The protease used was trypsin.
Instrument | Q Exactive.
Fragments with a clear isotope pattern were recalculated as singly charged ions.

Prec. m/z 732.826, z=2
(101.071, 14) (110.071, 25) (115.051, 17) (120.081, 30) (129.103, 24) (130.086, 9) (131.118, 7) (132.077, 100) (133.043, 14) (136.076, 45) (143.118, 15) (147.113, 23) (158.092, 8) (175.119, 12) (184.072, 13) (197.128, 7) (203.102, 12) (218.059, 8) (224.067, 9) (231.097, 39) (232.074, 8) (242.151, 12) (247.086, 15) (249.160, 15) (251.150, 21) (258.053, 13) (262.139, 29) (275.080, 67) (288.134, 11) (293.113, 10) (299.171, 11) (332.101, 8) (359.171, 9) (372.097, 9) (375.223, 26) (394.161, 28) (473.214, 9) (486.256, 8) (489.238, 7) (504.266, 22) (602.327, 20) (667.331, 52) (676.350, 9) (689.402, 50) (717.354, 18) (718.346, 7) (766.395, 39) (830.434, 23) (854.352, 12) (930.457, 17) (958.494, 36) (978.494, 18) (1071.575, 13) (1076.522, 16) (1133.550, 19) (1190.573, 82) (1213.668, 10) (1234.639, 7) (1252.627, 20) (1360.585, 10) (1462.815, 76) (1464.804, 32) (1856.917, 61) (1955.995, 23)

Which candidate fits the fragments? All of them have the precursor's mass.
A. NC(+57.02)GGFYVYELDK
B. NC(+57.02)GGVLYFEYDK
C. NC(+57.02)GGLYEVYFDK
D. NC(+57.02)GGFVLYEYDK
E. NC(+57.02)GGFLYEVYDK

Candidate A, NC(+57.02)GGFYVYELDK. For the b and y ions, the match counts are 11 for A, 8 for B, 7 for C, 7 for D and 7 for E.

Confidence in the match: confident
Peak identities: 147.113 [y1 +K], 262.139 [y2 +D], 375.223 [y3 +L], 504.266 [y4 +E], 667.331 [y5 +Y], 766.395 [y6 +V], 1076.522 [y8 +FY], 1133.550 [y9 +G], 1190.573 [y10 +G], 275.080 [b2 +NC(+57.02)], 332.101 [b3 +G], 129.103 [y1-H2O], 130.086 [y1-NH3], 486.256 [y4-H2O], 258.053 [b2-NH3], 372.097 [b4-NH3], 247.086 [a2], 120.081 [F immonium], 133.043 [C(cam) immonium], 136.076 [Y immonium]